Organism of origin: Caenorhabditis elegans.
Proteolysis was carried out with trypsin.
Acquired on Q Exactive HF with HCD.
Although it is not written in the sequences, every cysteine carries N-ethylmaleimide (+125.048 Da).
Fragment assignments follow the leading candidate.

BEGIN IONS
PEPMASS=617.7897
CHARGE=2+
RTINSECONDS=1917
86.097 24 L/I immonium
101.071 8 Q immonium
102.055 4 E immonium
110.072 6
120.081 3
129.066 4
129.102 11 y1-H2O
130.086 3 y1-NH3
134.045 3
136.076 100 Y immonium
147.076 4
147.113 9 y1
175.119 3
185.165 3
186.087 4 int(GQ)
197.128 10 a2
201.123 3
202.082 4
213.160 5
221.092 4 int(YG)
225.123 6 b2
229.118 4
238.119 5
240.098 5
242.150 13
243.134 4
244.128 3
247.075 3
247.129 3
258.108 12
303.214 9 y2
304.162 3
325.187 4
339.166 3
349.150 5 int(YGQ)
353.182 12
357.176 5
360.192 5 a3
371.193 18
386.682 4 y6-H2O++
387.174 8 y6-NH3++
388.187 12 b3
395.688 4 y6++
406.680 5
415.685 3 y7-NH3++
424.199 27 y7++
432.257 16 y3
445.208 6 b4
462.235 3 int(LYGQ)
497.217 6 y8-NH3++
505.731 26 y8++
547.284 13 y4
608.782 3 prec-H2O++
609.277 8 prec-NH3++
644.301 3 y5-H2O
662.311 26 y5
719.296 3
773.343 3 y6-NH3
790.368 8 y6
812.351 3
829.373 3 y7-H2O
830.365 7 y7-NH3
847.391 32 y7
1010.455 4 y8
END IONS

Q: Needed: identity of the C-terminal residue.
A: K = lysine.

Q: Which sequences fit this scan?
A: {"[Gln->pyro-Glu]-QLYGQDDERK": "99%"}

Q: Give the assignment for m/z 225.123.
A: m/z 225.123 = b2; the first 2 residues (QL), charge 1+.